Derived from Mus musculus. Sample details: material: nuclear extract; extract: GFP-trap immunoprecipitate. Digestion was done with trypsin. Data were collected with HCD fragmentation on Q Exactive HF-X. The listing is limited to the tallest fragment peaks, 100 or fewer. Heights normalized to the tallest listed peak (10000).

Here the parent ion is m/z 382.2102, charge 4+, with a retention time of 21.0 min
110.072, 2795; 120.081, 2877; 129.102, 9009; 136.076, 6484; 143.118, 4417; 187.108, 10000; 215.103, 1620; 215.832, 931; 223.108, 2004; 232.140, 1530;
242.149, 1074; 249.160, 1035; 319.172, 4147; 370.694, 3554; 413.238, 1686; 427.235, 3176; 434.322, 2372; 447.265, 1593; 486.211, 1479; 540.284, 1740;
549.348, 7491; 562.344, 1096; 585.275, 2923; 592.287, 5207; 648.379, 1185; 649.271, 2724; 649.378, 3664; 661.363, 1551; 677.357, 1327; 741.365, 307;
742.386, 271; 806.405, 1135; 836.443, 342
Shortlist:
  SRGRGPELPEKGSR: 90%
Modified residues: none | Precursor mass error: -0.3 ppm | Explained intensity: 16% | Bond coverage: 4 of 13 | Protein match: Zinc finger CCCH domain-containing protein 13 (Zc3h13, E9Q784) | Residues: 624-637 | Taxon: Mus musculus | Order taken from the database: S1-E7, P9-E10, G12-R14
Fragment matches:
319.17: y3+
447.27: y4+
370.69: b7++
427.24: b8++
540.28: b10++
836.44: b8-NH3+